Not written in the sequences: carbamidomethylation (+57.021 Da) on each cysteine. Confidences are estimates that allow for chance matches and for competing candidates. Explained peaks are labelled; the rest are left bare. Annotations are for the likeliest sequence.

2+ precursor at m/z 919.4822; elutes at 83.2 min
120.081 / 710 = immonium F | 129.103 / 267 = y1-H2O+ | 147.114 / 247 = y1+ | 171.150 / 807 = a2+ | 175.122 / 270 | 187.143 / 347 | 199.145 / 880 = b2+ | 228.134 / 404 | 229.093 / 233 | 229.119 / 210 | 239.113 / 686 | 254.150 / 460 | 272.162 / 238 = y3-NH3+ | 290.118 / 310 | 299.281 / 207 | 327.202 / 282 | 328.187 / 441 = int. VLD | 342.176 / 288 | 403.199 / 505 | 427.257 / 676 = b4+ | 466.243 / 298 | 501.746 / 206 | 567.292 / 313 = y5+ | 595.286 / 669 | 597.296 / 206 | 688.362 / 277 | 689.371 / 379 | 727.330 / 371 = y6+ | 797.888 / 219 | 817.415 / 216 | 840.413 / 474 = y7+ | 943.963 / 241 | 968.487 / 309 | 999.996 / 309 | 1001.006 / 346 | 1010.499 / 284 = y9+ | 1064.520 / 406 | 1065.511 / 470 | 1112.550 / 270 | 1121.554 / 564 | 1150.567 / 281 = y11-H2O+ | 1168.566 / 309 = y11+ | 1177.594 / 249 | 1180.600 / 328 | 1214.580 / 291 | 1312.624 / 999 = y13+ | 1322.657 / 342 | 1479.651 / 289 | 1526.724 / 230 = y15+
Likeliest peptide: VVLDVGSGTGILCMFAAK
Conf.: 99%
Modifications: only the fixed ones
Matched intensity: 40%
Cleavages seen: 10 of 17
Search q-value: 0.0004
Protein: Protein arginine N-methyltransferase 1 (PRMT1, Q99873)
Species: Homo sapiens
Precursor neutral mass: 1836.950 Da
Stretches of unproven order: G6-S7, G8-T9, G10-I11, M14-A17

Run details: organism=Homo sapiens. The digest was prepared with trypsin. Tandem mass spectra were obtained on Orbitrap Exploris 480 by means of HCD fragmentation.